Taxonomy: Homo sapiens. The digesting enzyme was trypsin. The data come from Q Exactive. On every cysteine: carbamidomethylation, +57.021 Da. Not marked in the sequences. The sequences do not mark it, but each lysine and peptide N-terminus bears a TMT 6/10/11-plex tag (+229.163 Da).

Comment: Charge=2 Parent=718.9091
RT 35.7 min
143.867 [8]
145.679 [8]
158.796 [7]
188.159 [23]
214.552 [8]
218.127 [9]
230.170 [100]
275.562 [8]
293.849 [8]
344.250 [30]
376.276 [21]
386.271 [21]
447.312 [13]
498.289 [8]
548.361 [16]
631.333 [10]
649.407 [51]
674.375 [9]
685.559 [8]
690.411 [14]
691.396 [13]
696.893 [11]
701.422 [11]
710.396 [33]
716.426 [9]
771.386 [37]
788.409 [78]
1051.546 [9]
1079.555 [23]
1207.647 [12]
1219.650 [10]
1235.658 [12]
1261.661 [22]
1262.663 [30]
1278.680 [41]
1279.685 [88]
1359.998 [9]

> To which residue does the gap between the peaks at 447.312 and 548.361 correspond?
gap=101.049; residue=threonine (T); residue mass=101.048

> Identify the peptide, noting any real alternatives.
REGTDTTAK 0.99

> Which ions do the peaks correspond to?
{"cleaved tag": 230.170, "y1": 376.276, "b1": 386.271, "y2": 447.312, "b2-NH3": 498.289, "y3": 548.361, "y4": 649.407, "precursor-NH3(2+)": 710.396, "b5-NH3": 771.386, "b5": 788.409, "y8": 1051.546}

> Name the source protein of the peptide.
Dynactin subunit 1 (DCTN1, Q14203), residues 119 to 127.

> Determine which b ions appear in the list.
b1 and b5.